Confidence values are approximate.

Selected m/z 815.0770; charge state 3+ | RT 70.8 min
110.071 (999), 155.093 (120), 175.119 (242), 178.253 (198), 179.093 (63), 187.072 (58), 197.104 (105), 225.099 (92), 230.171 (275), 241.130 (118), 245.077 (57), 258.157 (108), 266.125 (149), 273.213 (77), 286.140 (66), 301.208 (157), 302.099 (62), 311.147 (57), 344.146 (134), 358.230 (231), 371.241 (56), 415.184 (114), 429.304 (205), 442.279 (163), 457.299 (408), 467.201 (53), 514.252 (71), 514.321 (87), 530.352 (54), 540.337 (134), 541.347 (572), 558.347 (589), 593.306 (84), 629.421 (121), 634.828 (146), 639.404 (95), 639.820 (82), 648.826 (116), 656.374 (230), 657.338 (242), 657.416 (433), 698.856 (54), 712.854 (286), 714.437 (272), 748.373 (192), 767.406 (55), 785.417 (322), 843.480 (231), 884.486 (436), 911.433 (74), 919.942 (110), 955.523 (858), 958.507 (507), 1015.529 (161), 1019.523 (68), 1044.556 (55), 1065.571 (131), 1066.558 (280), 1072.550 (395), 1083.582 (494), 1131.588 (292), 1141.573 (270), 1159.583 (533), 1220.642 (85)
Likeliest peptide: [TMT6plex]-AGVTVGEDGGSHQAVEDVAIM[Oxidation]R
Confidence: near certain
Mods: a TMT 6/10/11-plex tag on the N-terminus and oxidation on M21
Calculated monoisotopic mass: 2442.2012 Da
Error: +3.3 ppm
Species: Desulfitobacterium hafniense
Cleavage: one end was not made by the enzyme
Fragment annotation: 110.071 (immonium H), 955.523 (y9-CH4SO), 558.347 (b4), 541.347 (y5-CH4SO), 1159.583 (b11), 958.507 (b8), 1083.582 (y10-CH4SO), 884.486 (y8-CH4SO), 657.416 (b5), 457.299 (b3), 1072.550 (b10), 785.417 (y7-CH4SO), 1131.588 (a11), 712.854 (b13²⁺), 230.171 (cleaved tag), 714.437 (b6), 1141.573 (b11-H2O), 175.119 (y1), 843.480 (b7), 358.230 (b2), 656.374 (y6-CH4SO), 429.304 (a3), 748.373 (b14²⁺), 442.279 (y4-CH4SO), 1015.529 (b9), 301.208 (b1), 266.125 (HQ internal), 540.337 (b4-H2O), 344.146 (VED internal), 629.421 (a5), 648.826 (b12²⁺), 415.184 (AVED internal), 919.942 (b17²⁺), 258.157 (y2-CH4SO), 197.104 (SH-CO internal), 639.404 (b5-H2O), 225.099 (SH internal), 1220.642 (y11-CH4SO), 639.820 (b12-H2O²⁺), 273.213 (a1), 911.433 (b17-NH3²⁺), 1019.523 (y9), 286.140 (VGE internal), 302.099 (GED internal), 187.072 (GE internal), 245.077 (ED internal), 371.241 (y3-CH4SO), 1044.556 (a10), 530.352 (a4)

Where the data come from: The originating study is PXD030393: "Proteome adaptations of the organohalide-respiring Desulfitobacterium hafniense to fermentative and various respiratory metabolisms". The sample analysed here came from Desulfitobacterium hafniense DCB-2. Recorded for this sample: strain: DCB-2; material: cells; extract: OFF-Gel peptide fraction; fraction: 01. The peptides result from digestion with trypsin. Fragment spectra were generated by HCD and measured on Orbitrap Fusion Lumos.